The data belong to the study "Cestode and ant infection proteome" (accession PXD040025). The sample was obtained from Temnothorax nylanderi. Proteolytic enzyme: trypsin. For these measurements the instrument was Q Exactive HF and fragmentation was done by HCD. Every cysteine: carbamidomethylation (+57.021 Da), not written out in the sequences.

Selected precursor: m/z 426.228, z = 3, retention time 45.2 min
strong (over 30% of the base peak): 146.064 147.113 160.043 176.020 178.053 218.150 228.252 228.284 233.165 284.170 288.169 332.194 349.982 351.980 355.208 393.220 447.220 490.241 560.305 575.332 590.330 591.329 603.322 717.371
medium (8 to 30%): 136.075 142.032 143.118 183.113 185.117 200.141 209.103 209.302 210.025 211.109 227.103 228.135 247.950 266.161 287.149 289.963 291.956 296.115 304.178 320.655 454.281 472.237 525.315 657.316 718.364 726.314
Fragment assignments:
b(4) 490.241
y(4) 447.220
y(5) 560.305
b(5) 603.322
y(1) 147.113
b(6) 717.371
a(5) 575.332
y(3) 332.194
y(2) 218.150
b(2)-NH3 287.149
y(6)-NH3 657.316
y(2)-H2O 200.141
b(4)-H2O 472.237
b(2) 304.178
Candidates:
1. FREGLNLDNAK 0.99
Molecular formula: C55H89N17O18
Calculated monoisotopic mass: 1275.6571 Da
Backbone bonds with an ion: 8 of 10